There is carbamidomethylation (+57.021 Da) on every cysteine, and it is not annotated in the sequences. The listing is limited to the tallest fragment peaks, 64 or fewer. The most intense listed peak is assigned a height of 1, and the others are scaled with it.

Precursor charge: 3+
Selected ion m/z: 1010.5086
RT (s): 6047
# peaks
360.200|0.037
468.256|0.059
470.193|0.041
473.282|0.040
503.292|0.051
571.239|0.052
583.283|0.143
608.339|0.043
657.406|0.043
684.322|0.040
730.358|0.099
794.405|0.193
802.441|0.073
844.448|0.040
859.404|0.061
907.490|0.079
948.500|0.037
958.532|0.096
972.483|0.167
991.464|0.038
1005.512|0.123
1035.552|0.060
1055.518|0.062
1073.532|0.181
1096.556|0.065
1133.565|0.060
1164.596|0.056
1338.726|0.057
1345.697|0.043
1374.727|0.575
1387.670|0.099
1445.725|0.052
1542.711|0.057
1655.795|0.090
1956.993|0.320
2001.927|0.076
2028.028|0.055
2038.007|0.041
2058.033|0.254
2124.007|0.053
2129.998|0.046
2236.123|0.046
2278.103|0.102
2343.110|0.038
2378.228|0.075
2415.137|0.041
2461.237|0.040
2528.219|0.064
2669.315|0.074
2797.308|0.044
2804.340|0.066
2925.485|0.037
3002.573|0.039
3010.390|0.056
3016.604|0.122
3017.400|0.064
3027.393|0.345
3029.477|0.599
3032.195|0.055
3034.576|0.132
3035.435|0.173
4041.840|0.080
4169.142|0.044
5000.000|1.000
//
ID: WDAPLFEITPEDQLPLEQIADYLANK
Match probability: 0.90
Other possibilities: nothing close
Mods: none; Molecular formula: C140H209N31O44; Mass error: -1.0 ppm; Backbone bonds with an ion: 12 of 25; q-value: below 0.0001; Precursor neutral mass: 3028.504 Da
Fragment assignments: b5 (583.283); y5 (608.339); b6 (730.358); y7 (794.405); b7 (859.404); y8 (907.490); b8 (972.483); y9 (1035.552); b9-18 (1055.518); b9 (1073.532); y10 (1164.596); y12 (1374.727); b13 (1542.711); b14 (1655.795); y17 (1956.993); y18 (2058.033); b19 (2236.123)

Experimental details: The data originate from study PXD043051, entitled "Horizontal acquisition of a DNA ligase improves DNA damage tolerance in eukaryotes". Organism: Adineta vaga. The sample: material: whole animal soluble protein extract. The protease here was trypsin. Run on timsTOF Pro.